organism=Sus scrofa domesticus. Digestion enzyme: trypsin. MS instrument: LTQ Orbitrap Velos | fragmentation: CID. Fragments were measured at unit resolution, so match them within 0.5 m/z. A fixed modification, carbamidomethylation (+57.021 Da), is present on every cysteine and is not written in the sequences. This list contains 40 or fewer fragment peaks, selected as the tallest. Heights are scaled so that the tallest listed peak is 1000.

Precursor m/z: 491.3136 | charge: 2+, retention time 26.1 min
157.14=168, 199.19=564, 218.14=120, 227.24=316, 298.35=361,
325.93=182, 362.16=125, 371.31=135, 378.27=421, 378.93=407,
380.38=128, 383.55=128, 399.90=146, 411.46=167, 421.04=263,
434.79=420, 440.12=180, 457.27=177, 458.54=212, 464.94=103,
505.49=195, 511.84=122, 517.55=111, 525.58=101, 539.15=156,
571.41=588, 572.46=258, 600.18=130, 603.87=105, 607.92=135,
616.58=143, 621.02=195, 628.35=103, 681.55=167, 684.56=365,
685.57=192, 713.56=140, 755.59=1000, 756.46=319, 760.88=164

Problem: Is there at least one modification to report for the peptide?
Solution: The answer is no.

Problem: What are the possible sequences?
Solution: LLAINRPGK, probability 0.99

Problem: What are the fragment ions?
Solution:
  199.19 a2
  227.24 b2
  298.35 b3
  378.27 y7^2+
  411.46 b4
  434.79 y8^2+
  457.27 y4
  525.58 b5
  571.41 y5
  572.46 y5 M+1
  681.55 b6
  684.56 y6
  685.57 y6 M+1
  755.59 y7
  756.46 y7 M+1